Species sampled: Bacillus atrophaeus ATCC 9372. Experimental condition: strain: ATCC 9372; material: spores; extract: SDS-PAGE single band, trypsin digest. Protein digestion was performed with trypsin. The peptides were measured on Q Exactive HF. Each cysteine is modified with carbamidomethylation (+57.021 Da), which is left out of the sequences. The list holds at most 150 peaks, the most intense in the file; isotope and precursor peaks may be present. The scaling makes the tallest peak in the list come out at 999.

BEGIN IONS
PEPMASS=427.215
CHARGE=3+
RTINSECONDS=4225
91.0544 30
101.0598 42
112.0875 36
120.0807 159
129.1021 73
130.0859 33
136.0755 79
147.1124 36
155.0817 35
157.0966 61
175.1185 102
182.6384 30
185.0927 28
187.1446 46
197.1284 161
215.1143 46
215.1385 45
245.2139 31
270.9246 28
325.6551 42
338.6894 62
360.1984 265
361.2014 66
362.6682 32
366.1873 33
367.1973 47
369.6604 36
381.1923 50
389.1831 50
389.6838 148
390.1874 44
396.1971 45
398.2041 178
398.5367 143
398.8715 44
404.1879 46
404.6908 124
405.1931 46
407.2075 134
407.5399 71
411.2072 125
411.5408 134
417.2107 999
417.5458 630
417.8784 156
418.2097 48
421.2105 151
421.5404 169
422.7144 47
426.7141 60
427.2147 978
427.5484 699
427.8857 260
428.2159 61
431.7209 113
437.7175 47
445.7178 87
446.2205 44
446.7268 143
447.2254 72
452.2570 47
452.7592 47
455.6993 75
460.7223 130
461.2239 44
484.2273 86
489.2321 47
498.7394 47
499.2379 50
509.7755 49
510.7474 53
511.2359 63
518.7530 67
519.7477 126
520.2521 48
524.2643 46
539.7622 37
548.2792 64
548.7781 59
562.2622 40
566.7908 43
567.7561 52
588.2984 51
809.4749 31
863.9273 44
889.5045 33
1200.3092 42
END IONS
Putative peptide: TIAM[Oxidation]ASTDGIQR (85%) or none of these (15%)
Molecular formula: C51H90N16O20S
Monoisotopic mass: 1278.6238 Da
Matched intensity: 30%
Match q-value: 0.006
Protein match: ATP synthase subunit beta (atpD, A0ABM5M1Y4)
Location: 61-72
Observed mass: 1278.623 Da
Order not fixed by the main ion series: T1-I2, A3-T7, D8-Q11
Annotation:
175.1185 y1
588.2984 y5
215.1385 b2
197.1284 b2-H2O
187.1446 a2
421.2105 parent-H2O 3+
421.5404 parent-NH3 3+
427.2147 parent 3+
112.0875 Imm-R-NH3
427.5484 parent 3+ 13C
427.8857 parent 3+ 13C2
428.2159 parent 3+ 13C3